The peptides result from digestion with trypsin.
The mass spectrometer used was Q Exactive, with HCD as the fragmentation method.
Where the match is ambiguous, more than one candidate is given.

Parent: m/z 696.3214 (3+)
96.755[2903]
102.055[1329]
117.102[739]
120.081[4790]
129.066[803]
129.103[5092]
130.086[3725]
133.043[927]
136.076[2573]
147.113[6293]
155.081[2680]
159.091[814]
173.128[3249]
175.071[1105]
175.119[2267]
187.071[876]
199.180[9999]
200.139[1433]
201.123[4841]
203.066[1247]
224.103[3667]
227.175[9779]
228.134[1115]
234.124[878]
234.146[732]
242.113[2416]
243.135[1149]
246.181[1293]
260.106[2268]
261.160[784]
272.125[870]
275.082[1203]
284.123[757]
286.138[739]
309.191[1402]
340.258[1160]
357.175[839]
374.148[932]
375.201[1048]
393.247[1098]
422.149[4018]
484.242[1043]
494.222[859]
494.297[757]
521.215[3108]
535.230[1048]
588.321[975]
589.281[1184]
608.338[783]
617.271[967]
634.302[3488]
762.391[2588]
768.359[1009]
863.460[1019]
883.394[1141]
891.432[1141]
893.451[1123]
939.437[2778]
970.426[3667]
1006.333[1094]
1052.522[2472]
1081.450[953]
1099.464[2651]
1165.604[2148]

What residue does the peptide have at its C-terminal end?
That is lysine (K).

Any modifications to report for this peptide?
Yes, modified as follows: carbamidomethylation on C2 and carbamidomethylation on C13.

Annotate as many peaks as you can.
147.11 y1 +K, 246.18 y2 +V, 393.25 y3 +F, 494.30 y4 +T, 608.34 y5 +N, 768.36 y6 +C[Carbamidomethyl], 883.39 y7 +D, 970.43 y8 +S, 1099.46 y9 +E, 260.11 b2 +VC[Carbamidomethyl], 374.15 b3 +N, 521.22 b4 +F, 634.30 b5 +L, 129.10 y1-H2O, 130.09 y1-NH3, 1081.45 y9-H2O, 617.27 b5-NH3, 224.10 PGS-H2O internal, 242.11 PGS internal, 375.20 NFL internal, 422.15 C[Carbamidomethyl]NF internal, 535.23 C[Carbamidomethyl]NFL internal, 102.06 imm E, 120.08 imm F, 133.04 imm C(cam)

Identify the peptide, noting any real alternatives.
VC[Carbamidomethyl]NFLPGSLESDC[Carbamidomethyl]NTFVK - 99%

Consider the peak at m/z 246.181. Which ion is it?
Assignment for m/z 246.181: y2, i.e. the last 2 residues (VK), charge 1+.